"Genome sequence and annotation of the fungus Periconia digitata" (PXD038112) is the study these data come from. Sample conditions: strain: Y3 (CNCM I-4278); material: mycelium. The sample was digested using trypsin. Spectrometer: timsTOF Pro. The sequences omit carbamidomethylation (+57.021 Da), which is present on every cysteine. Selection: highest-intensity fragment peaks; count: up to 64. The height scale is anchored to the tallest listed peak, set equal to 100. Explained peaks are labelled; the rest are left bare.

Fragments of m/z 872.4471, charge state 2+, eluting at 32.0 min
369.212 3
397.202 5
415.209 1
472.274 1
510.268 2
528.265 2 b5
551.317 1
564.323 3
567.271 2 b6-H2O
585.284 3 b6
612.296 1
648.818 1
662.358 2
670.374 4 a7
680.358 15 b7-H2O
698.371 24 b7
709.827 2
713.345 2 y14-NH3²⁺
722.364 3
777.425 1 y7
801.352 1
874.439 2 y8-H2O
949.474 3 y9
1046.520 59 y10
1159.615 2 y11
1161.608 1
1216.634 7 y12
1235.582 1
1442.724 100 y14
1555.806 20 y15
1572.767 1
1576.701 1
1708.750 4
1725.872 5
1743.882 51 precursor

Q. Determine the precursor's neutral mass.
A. With 1.00728 as the proton mass, (m/z − 1.00728) × 2 = 1742.880 Da.

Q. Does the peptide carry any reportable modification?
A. The answer is no.

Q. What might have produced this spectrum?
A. {"TSLPEGLPGDNVGFNVK": 0.99}

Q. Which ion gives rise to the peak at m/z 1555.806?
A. The peak at m/z 1555.806 is assigned to y15, which represents the last 15 residues (LPEGLPGDNVGFNVK), charge 1+.

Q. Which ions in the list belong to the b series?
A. b5, b6 and b7.

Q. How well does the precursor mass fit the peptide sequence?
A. A theoretical m/z of 872.4492 puts the error at -2.4 ppm.

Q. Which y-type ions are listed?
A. y7, y9, y10, y11, y12, y14 and y15.